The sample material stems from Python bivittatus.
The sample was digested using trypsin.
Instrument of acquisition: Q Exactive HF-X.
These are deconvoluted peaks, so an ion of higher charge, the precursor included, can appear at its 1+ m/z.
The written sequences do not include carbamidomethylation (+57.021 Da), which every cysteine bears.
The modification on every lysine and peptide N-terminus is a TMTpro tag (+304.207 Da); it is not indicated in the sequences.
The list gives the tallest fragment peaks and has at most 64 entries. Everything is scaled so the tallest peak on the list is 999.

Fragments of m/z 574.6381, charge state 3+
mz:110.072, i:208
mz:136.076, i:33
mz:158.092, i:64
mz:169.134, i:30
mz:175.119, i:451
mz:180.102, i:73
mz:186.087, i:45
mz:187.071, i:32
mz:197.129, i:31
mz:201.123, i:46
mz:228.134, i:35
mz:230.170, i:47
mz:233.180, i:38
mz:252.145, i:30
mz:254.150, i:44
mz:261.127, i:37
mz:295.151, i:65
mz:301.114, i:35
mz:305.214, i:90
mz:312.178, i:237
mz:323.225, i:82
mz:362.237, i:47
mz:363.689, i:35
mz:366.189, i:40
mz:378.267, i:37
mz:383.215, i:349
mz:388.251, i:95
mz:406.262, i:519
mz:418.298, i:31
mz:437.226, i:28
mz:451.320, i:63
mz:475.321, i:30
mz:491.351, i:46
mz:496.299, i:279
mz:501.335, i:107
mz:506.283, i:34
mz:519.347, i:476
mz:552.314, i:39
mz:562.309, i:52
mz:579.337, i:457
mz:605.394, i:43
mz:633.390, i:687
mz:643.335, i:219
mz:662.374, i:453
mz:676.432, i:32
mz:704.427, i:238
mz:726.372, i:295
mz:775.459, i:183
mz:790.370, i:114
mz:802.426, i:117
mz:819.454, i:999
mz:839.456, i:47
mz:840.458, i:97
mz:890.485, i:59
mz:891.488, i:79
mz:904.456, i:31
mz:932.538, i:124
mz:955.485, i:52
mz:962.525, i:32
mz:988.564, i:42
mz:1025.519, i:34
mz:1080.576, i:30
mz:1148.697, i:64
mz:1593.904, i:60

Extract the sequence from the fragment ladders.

The precursor ion (m/z 574.6381, charge 3+) has a neutral mass of 1720.892 Da.

y series, C-terminal end first, starting from the mass of water plus a proton (19.018):
y1 175.119: +156.101 = R
y2 312.178: +137.059 = H
y3 383.215: +71.037 = A
y4 496.299: +113.084 = L/I
y5 643.335: +147.036 = M(+15.99)
y6 790.370: +147.035 = M(+15.99)
End of the y ladder to MH+: 931.53 = a stretch of undetermined residues

b ladder, read from the N-terminal end, beginning with a proton (1.007):
b1 406.262: +405.255 = T with the terminal +304.21
b2 519.347: +113.085 = L/I
b3 633.390: +114.043 = N
b4 704.427: +71.037 = A
b5 819.454: +115.027 = D
b6 932.538: +113.084 = L/I

Matched peptide: TLNADLM[+15.9949]M[+15.9949]LAHR. Calculated mass: 1720.893 Da. The steps do not tell L from I, so the letters chosen there are not shown by the ladders.

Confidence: confident, 99%
Assigned peaks:
mz,ion
175.119,y1
312.178,y2
383.215,y3
496.299,y4
643.335,y5
790.370,y6
406.262,b1
519.347,b2
633.390,b3
704.427,b4
819.454,b5
932.538,b6
158.092,y1-NH3
295.151,y2-NH3
366.189,y3-NH3
579.337,y5-CH4SO
726.372,y6-CH4SO
839.456,y7-CH4SO
1025.519,y9-CH4SO
501.335,b2-H2O
802.426,b5-NH3
378.267,a1
491.351,a2
605.394,a3
676.432,a4
186.087,internal NA
187.071,internal AD
228.134,internal LN
261.127,internal LM[+15.9949]
301.114,internal NAD
110.072,imm H
305.214,tag ion